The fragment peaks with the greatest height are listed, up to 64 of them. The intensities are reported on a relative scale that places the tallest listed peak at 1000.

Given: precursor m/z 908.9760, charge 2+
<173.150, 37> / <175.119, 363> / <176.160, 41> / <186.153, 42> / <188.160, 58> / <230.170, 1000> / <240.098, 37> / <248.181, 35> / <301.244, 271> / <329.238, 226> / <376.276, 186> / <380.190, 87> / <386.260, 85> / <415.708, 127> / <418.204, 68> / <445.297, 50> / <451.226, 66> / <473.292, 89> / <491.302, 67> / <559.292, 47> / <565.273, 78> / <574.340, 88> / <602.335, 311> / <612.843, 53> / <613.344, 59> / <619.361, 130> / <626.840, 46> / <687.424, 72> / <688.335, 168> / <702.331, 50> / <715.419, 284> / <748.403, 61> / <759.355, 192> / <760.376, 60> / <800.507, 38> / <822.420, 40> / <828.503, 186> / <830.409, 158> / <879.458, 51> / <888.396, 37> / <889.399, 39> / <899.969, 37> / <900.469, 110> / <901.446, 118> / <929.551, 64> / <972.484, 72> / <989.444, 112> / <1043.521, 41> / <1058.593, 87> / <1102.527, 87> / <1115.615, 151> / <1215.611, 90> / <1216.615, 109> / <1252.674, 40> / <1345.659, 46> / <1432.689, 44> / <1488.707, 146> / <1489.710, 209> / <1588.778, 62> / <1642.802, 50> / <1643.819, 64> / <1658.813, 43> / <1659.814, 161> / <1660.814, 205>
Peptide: [TMT6plex]-VGSELITEGHFGADR (confidence 99%)
Modifications: a TMT 6/10/11-plex tag on the N-terminus | Calculated monoisotopic mass: 1815.9318 Da | Error: +3.1 ppm | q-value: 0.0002 | Taxon: Drosophila melanogaster | Neutral mass: 1815.937 Da
Explained peaks:
175.12  y1 +R
418.20  y4 +GAD
565.27  y5 +F
702.33  y6 +H
759.36  y7 +G
888.40  y8 +E
989.44  y9 +T
1102.53  y10 +I
1215.61  y11 +L
1488.71  y14 +GSE
329.24  b1 +[TMT6plex]-V
386.26  b2 +G
473.29  b3 +S
602.34  b4 +E
715.42  b5 +L
828.50  b6 +I
929.55  b7 +T
1058.59  b8 +E
1115.62  b9 +G
1252.67  b10 +H
626.84  b10(2+)
301.24  a1
445.30  a3
574.34  a4
687.42  a5
800.51  a6
899.97  p-H2O(2+)
230.17  cleaved tag
889.40  y8 M+1
1216.62  y11 M+1
1489.71  y14 M+1

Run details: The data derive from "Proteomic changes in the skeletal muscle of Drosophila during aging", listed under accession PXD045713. Material from Drosophila melanogaster was analysed. Conditions of this sample: run type: fraction series; strain: w1118; material: thorax (skeletal muscle), male; mixed conditions: age 1 week and 8 weeks; fraction: 13. For digestion, trypsin was used. Fragmentation: HCD; instrument: Orbitrap Fusion.